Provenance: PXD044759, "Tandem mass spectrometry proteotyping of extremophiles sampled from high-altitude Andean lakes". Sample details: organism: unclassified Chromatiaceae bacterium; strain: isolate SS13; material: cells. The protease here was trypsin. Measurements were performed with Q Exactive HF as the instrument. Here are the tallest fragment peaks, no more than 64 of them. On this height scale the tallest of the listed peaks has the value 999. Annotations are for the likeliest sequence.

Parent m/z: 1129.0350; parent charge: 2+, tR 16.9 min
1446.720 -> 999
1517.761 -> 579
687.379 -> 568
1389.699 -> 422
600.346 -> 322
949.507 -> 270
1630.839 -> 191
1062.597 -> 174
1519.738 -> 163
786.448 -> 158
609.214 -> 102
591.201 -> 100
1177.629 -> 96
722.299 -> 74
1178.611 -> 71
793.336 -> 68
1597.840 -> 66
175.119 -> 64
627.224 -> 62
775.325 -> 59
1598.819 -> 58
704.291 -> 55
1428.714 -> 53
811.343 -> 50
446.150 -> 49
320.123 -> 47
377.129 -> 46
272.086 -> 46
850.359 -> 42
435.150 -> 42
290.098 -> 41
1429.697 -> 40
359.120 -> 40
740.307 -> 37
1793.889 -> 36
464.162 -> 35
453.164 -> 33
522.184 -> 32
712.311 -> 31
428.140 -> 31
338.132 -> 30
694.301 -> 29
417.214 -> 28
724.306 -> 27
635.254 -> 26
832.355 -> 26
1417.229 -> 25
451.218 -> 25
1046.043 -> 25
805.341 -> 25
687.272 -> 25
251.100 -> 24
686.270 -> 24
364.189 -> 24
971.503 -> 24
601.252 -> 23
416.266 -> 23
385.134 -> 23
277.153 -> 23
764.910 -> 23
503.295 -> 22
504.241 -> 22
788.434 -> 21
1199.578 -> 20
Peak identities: 175.119 y1 | 251.100 internal-SY | 272.086 b3-18 | 277.153 internal-YL | 290.098 b3 | 320.123 internal-SSY-18 | 338.132 internal-SSY | 359.120 b4-18 | 364.189 internal-SYL | 377.129 b4 | 385.134 internal-GPDD | 416.266 y3 | 446.150 b5-18 | 451.218 internal-SSYL | 453.164 internal-DSSY | 464.162 b5 | 503.295 y4 | 600.346 y5 | 609.214 b6-18 | 627.224 b6 | 687.379 y6 | 712.311 a7 | 722.299 b7-18 | 740.307 b7 | 786.448 y7 | 793.336 b8-18 | 811.343 b8 | 850.359 b9-18 | 949.507 y8 | 1062.597 y9 | 1177.629 y10 | 1389.699 y12 | 1428.714 y13-18 | 1429.697 y13-17 | 1446.720 y13 | 1517.761 y14 | 1630.839 y15 | 1793.889 y16
Interpretation: SSDSSYLAGPDDIYVSPSQIR
P(correct): 0.99
Chemical formula: C97H149N25O37
Precursor error: +0.4 ppm
Matched intensity: 82%